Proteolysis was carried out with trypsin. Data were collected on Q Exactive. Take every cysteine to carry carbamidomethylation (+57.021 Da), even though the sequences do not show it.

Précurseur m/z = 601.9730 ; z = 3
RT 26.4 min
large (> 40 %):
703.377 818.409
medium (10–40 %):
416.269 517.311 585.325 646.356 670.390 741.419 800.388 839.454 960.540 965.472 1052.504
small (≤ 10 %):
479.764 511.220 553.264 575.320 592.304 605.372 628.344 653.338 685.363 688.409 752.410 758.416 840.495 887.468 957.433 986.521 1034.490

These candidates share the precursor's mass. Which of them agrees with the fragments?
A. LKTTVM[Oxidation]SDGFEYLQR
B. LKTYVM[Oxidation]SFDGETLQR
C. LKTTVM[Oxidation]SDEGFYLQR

Final answer: B, LKTYVM[Oxidation]SFDGETLQR.

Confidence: very high, 99%
Annotation:
- y3, 416.27
- y4, 517.31
- b5, 605.37
- y5-H2O, 628.34
- y5, 646.36
- y6-H2O, 685.36
- b6-CH4SO, 688.41
- y6, 703.38
- b6, 752.41
- y7-H2O, 800.39
- y7, 818.41
- b7, 839.45
- y8, 965.47
- b8, 986.52
- y9-H2O, 1034.49
- y9, 1052.50